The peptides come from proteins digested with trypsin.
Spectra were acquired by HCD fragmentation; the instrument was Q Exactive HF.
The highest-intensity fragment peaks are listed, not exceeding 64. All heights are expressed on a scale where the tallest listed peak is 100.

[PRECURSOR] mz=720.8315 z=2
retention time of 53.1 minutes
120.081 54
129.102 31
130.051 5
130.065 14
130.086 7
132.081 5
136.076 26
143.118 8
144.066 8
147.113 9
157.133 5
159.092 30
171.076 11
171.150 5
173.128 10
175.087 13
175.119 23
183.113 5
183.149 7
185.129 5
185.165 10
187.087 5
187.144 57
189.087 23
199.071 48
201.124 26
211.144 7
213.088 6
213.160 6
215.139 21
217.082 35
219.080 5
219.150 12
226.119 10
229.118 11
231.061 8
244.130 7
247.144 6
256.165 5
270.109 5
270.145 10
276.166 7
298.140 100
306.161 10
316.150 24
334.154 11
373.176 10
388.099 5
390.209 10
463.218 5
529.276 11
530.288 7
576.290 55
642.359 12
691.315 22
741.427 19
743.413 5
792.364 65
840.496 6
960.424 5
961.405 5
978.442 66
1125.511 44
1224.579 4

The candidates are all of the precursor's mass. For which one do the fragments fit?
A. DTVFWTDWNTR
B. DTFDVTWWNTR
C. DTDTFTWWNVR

Select A (DTVFWTDWNTR).

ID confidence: very high, 99%
Assigned peaks: b3-H2O+ (298.140), y7+ (978.442), y6+ (792.364), y4+ (576.290), imm(F) (120.081), b2-H2O+ (199.071), y8+ (1125.511), b2+ (217.082), imm(W) (159.092), int. TV (201.124), b3+ (316.150), a2+ (189.087), y1+ (175.119), y5+ (691.315), int. VF-CO (219.150), int. FW (334.154), int. FW-CO (306.161), int. TV-CO (173.128), y3+ (390.209), y2+ (276.166), int. VF (247.144), int. TV-H2O (183.113), b4+ (463.218), y7-H2O+ (960.424), y9+ (1224.579)